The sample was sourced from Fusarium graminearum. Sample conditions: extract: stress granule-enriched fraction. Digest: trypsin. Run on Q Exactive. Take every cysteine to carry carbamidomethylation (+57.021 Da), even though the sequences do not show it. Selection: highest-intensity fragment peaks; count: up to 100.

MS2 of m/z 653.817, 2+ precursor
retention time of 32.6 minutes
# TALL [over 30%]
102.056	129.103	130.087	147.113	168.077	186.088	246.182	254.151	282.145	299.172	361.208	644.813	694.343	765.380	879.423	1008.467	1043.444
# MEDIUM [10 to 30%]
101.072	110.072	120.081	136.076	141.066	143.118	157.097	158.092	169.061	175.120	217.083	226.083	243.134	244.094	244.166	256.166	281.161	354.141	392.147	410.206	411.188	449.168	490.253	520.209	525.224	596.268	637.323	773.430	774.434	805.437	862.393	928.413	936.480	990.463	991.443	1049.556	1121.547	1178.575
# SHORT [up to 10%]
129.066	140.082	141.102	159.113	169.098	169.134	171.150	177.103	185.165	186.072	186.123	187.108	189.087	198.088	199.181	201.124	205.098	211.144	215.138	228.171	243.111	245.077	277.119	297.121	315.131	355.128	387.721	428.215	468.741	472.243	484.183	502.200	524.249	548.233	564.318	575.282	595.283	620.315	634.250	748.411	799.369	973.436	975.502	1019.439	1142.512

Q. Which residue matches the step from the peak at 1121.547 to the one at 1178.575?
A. Observed difference: 57.028. Matching residue: glycine (G). Residue mass: 57.021.

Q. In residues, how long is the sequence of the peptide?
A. Length: 12 residues.

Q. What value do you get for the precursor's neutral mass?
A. It is 1305.619 Da, since (m/z − 1.00728) × 2 gives that value.

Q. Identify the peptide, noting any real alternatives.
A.
1. QGIENAGFEDVK - 99%

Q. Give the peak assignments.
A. y1 = 147.113, y2 = 246.182, y3 = 361.208, y4 = 490.253, y5 = 637.323, y6 = 694.343, y7 = 765.380, y8 = 879.423, y9 = 1008.467, y10 = 1121.547, y11 = 1178.575, b2 = 186.088, b3 = 299.172, b4 = 428.215, y1-H2O = 129.103, y1-NH3 = 130.087, y2-H2O = 228.171, y4-H2O = 472.243, y8-NH3 = 862.393, y9-H2O = 990.463, y9-NH3 = 991.443, b2-H2O = 168.077, b2-NH3 = 169.061, b3-H2O = 281.161, b3-NH3 = 282.145, b4-H2O = 410.206, b4-NH3 = 411.188, b5-H2O = 524.249, b6-H2O = 595.283, b6-NH3 = 596.268, b8-H2O = 799.369, b9-H2O = 928.413, b10-H2O = 1043.444, b11-H2O = 1142.512, a1 = 101.072, a2 = 158.092, precursor-H2O(2+) = 644.813, int(AG) = 129.066, int(GF-CO) = 177.103, int(GF) = 205.098, int(IE-CO) = 215.138, int(ED-CO) = 217.083, int(EN-H2O) = 226.083, int(NAG) = 243.111, int(IE) = 243.134, int(EN) = 244.094, int(ED) = 245.077, int(FE) = 277.119, int(ENA-H2O) = 297.121, int(ENA) = 315.131, int(FED) = 392.147, int(GFED) = 449.168, immonium E = 102.056, immonium F = 120.081

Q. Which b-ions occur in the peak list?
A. b2, b3 and b4.

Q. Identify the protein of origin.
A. Methyltransferase (FUG_LOCUS456620, A0A679NG00, Gibberella zeae), residues 252 to 263 (shared; other genes: 1).

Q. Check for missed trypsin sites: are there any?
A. None.